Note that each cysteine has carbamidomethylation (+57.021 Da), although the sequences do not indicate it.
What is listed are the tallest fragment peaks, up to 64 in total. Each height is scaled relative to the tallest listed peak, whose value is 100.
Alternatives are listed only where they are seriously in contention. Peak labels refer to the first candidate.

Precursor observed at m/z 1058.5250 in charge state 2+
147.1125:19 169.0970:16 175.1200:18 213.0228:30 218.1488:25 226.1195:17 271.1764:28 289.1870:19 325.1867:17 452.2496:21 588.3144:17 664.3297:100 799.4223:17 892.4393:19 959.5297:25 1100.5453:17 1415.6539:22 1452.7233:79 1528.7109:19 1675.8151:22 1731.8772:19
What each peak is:
m/z 147.1125: y1 +K
m/z 218.1488: y2 +A
m/z 289.1870: y3 +A
m/z 452.2496: y4 +Y
m/z 664.3297: y6 +PD
m/z 892.4393: y8 +LD
m/z 1100.5453: y10 +HA
m/z 1415.6539: y13 +DAE
m/z 1528.7109: y14 +I
m/z 1675.8151: y15 +F
m/z 588.3144: b7
m/z 1452.7233: b15
m/z 271.1764: y3-H2O
Top candidate: AGGIAAFIDAEHALDPDYAAK
Confidence in the match: 0.99
Molecular formula: C95H142N24O31
Precursor error: +3.9 ppm
Bonds covered: 10 of 20
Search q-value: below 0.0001
Protein match: Recombinase RecA (recA, A0ACD4B200)
Precursor neutral mass: 2115.035 Da
Stretches of unproven order: A1-A6, D9-E11, H12-A13, L14-D15, P16-D17

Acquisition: The sample under study is from Microbacterium sp. Digestion enzyme: trypsin. The instrument was Q Exactive HF.